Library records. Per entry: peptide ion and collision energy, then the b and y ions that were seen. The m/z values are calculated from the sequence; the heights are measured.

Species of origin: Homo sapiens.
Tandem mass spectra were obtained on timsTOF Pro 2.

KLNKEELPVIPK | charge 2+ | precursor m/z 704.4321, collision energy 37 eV
244.166  536 "y2"; 357.250  464 "y3"; 484.324  348 "b4"; 553.371  1000 "y5"; 613.367  623 "b5"
666.455  333 "y6"; 742.409  348 "b6"; 795.497  435 "y7"; 855.493  696 "b7"; 924.540  391 "y8"
1051.615  493 "b9"; 1052.635  319 "y9"; 1164.699  928 "b10"; 1166.678  159 "y10"; 1279.762  362 "y11"

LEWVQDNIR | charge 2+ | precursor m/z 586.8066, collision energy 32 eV
243.134  441 "b2"; 402.246  355 "y3"; 429.213  452 "b3"; 517.273  462 "y4"; 528.282  624 "b4"
645.331  1000 "y5"; 744.400  667 "y6"; 930.479  527 "y7"; 1059.522  505 "y8"

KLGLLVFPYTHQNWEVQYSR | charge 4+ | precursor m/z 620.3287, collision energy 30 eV
425.214  189 "y3"; 525.376  453 "b5"; 553.273  1000 "y4"; 624.444  773 "b6"; 652.341  717 "y5"
781.384  226 "y6"; 927.932  906 "y14^2"; 1081.506  736 "y8"; 1209.565  245 "y9"

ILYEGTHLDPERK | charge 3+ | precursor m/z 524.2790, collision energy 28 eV
303.214  391 "y2"; 447.743  674 "y7^2"; 498.267  406 "y8^2"; 519.281  188 "b4"; 526.778  449 "y9^2"
529.309  1000 "y4"; 576.303  152 "b5"; 591.299  435 "y10^2"; 644.336  72 "y5"; 672.831  261 "y11^2"
729.373  355 "y12^2"; 757.420  283 "y6"; 814.409  319 "b7"; 894.479  72 "y7"; 1181.591  87 "y10"

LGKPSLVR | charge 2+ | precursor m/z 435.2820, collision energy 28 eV
387.271  226 "y3"; 396.261  401 "b4"; 474.303  263 "y4"; 571.356  1000 "y5"; 699.451  106 "y6"
756.473  240 "y7"

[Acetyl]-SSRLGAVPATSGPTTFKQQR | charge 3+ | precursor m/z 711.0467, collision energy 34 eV
243.637  509 "b4^2"; 303.178  250 "y2"; 357.201  454 "b7^2"; 373.183  343 "b3"; 404.227  621 "y6^2"
405.727  417 "b8^2"; 431.236  741 "y3"; 441.246  259 "b9^2"; 454.751  481 "y7^2"; 486.267  102 "b4"
491.769  389 "b10^2"; 503.277  463 "y8^2"; 531.788  537 "y9^2"; 543.289  398 "b5"; 559.331  204 "y4"
563.796  481 "b12^2"; 575.304  241 "y10^2"; 614.326  315 "b6"; 625.828  250 "y11^2"; 706.399  481 "y5"
709.873  343 "y13^2"; 713.370  1000 "b15^2"; 713.394  417 "b7"; 807.447  222 "y6"; 881.484  454 "b9"
908.495  102 "y7"; 982.532  204 "b10"; 1005.548  481 "y8"; 1062.569  194 "y9"; 1069.564  120 "b11"
1126.585  213 "b12"; 1149.601  269 "y10"; 1250.649  287 "y11"; 1321.686  352 "y12"

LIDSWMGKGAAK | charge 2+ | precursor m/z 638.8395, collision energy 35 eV
227.175  384 "b2"; 342.202  644 "b3"; 346.208  904 "y4"; 429.234  479 "b4"; 531.325  1000 "y6"
662.365  370 "y7"; 848.445  137 "y8"; 931.471  370 "b8"; 935.477  343 "y9"; 1050.504  781 "y10"
1059.529  151 "b10"; 1130.566  863 "b11"; 1163.588  329 "y11"

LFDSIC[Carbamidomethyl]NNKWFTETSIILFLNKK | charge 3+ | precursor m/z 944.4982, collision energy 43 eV
376.187  303 "b3"; 381.747  596 "y6^2"; 389.251  405 "y3"; 438.289  292 "y7^2"; 463.219  1000 "b4"
502.335  292 "y4"; 538.347  382 "y9^2"; 576.303  270 "b5"; 588.871  449 "y10^2"; 639.800  112 "b10^2"
649.403  618 "y5"; 762.487  270 "y6"; 777.451  315 "y13^2"; 875.571  124 "y7"; 964.419  270 "b8"
988.655  517 "y8"; 1035.504  112 "b17^2"; 1075.687  247 "y9"; 1092.514  697 "b9"; 1128.596  292 "y18^2"
1165.580  337 "b19^2"; 1176.735  146 "y10"; 1278.594  124 "b10"; 1279.143  596 "b21^2"; 1286.167  225 "y21^2"
1305.778  146 "y11"; 1425.662  259 "b11"

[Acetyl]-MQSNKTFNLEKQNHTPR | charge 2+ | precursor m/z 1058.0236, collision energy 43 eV
510.278  671 "y4"; 624.321  152 "y5"; 631.287  1000 "b5"; 752.380  532 "y6"; 880.475  253 "y7"
993.446  646 "b8"; 1122.601  266 "y9"; 1236.644  342 "y10"; 1363.667  291 "b11"; 1383.713  279 "y11"
1484.760  279 "y12"; 1491.726  139 "b12"

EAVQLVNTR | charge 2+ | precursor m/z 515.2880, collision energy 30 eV
390.210  729 "y3"; 489.278  941 "y4"; 602.362  1000 "y5"; 730.421  353 "y6"; 829.489  318 "y7"
900.526  518 "y8"

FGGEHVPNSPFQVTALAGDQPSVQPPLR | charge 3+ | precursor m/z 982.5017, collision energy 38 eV
385.256  111 "y3"; 447.264  486 "y8^2"; 482.309  1000 "y4"; 528.220  260 "b5"; 585.272  67 "b11^2"
597.317  115 "y11^2"; 610.367  414 "y5"; 627.289  48 "b6"; 632.836  178 "y12^2"; 649.302  375 "b12^2"
689.378  264 "y13^2"; 698.836  529 "b13^2"; 709.436  115 "y6"; 724.896  202 "y14^2"; 749.360  96 "b14^2"
775.420  130 "y15^2"; 784.878  269 "b15^2"; 796.468  53 "y7"; 838.384  53 "b8"; 841.420  236 "b16^2"
876.939  245 "b17^2"; 893.520  308 "y8"; 905.450  293 "b18^2"; 925.416  48 "b9"; 962.963  48 "b19^2"
1021.579  130 "y9"; 1026.992  615 "b20^2"; 1136.606  53 "y10"; 1160.108  144 "y22^2"; 1168.569  188 "b23^2"
1193.627  433 "y11"; 1209.642  106 "y23^2"; 1232.598  240 "b24^2"; 1264.664  255 "y12"; 1281.125  101 "b25^2"
1297.596  106 "b12"; 1377.749  130 "y13"; 1386.193  178 "b27^2"; 1396.664  53 "b13"; 1497.712  53 "b14"
1549.833  48 "y15"